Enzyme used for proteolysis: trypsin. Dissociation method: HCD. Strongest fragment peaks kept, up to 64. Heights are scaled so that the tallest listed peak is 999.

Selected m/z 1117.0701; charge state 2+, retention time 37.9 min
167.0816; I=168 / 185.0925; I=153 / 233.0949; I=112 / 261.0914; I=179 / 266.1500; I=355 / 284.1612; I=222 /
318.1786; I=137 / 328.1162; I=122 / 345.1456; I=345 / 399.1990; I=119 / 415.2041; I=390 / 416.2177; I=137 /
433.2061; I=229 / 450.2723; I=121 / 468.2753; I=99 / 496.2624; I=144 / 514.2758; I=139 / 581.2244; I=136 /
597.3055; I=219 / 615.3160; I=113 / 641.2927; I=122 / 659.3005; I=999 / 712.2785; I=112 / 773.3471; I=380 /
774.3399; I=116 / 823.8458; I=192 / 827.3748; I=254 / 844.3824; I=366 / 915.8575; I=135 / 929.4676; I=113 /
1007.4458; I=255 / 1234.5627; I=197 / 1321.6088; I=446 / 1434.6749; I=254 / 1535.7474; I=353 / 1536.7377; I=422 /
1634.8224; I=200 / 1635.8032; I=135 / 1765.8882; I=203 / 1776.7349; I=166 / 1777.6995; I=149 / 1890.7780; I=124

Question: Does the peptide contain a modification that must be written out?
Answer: No reportable modification.

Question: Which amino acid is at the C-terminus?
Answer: Lysine [K].

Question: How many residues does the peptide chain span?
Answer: Number of residues: 21.

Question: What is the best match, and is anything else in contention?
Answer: IAPSVMVTISNLYANPEDGNK, probability 0.99

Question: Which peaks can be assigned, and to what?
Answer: 167.0816 internal PS-H2O, 185.0925 internal PS, 266.1500 internal PSV-H2O, 284.1612 internal PSV, 318.1786 y3, 415.2041 internal PSVM, 416.2177 internal TISN, 433.2061 y4, 450.2723 b5-H2O, 615.3160 internal PSVMVT, 641.2927 y6-H2O, 659.3005 y6, 773.3471 y7, 844.3824 y8, 1007.4458 y9, 1234.5627 y11, 1321.6088 y12, 1434.6749 y13, 1535.7474 y14, 1536.7377 y14 iso1, 1634.8224 y15

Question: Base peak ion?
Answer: mz=659.3005; ion=y6; description=the last 6 residues (PEDGNK), charge 1+